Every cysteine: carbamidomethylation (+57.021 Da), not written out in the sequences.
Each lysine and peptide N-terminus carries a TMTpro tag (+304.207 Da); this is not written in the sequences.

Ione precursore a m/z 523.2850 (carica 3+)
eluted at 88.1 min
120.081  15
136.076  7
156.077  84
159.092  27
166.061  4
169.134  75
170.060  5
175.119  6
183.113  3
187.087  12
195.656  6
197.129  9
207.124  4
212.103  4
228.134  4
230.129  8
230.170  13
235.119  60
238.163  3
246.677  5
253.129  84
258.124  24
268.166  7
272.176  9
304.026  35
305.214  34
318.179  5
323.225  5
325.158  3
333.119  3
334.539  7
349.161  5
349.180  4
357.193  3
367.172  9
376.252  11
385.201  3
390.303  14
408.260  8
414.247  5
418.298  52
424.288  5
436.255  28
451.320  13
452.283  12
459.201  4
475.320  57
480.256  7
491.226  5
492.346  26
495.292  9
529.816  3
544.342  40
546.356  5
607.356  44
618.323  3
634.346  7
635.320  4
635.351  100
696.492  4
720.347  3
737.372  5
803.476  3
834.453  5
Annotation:
156.077,y1
253.129,y2
367.172,y3
480.256,y4
737.372,y6
418.298,b1
475.320,b2
635.351,b3
235.119,y2-H2O
349.161,y3-H2O
325.158,y5-NH3++
720.347,y6-NH3
390.303,a1
607.356,a3
169.134,internal-PV-CO
197.129,internal-PV
212.103,internal-NP
228.134,internal-IN
230.129,internal-AW-CO
258.124,internal-AW
268.166,internal-PVA
357.193,internal-VAW
159.092,Imm-W
305.214,tag ion
Candidate: LGCPVAWINPH
Confidence: secure
Formula: C66[13C]7H111N17[15N]2O17S; Precursor mass error: +1.9 ppm; Share of listed intensity explained: 67%; Bond coverage: 8 of 10; Organism: Rattus norvegicus; Order taken from the database: P4-V5, A6-W7

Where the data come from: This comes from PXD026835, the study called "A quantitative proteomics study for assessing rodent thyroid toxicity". Taxon: Rattus norvegicus. Male Wistar rats were fed the direct thyroid toxicant propylthiouracil or the indirect toxicant phenytoin at two doses for 2 or 4 weeks, or 4 weeks plus 2 weeks recovery, with vehicle-diet controls, to study thyroid toxicity by multi-omics. Liver and thyroid proteomes were measured in TMTpro 16-plex mixes, each combining treatment groups, controls and a pooled reference. The runs here are the two fractions of one liver TMT mix. Experimental condition: strain: Wistar (RjHan:WI), male; material: liver; fraction: 2. The proteins underwent trypsin digestion. Precursors were fragmented using HCD; instrument: Q Exactive HF.